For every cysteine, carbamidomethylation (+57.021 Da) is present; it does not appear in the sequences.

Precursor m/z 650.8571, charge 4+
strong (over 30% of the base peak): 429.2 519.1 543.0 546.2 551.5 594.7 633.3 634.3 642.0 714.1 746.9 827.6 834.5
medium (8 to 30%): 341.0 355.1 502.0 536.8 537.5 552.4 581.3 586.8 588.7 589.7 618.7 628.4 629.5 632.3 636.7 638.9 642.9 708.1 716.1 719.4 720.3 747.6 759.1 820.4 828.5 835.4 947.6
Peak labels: 632.3 y6 | 834.5 y8 | 947.6 y9 | 543.0 y10(2+) | 820.4 b6 | 759.1 b12(2+) | 827.6 b13(2+) | 594.7 y16(3+) or b9(2+) | 835.4 y8 iso1
Candidate sequences:
- RLYEEEIRVLQSHISDTSVVVK (confidence 0.90)
Calculated mass: 2599.3970 Da
Precursor mass error: +0.9 ppm
Share of listed intensity explained: 26%
Cleavages seen: 5 of 21
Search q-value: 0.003
Neutral mass: 2599.399 Da

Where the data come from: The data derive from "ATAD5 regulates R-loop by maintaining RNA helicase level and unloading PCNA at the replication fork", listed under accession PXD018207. Biological source: Homo sapiens. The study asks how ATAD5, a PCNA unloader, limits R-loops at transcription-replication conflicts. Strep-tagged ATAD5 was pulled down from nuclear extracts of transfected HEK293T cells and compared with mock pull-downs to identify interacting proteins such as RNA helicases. Peptides were produced with trypsin as the protease. Instrument and fragmentation method: Orbitrap Fusion Lumos, CID. Fragment m/z values are accurate only to about 0.5.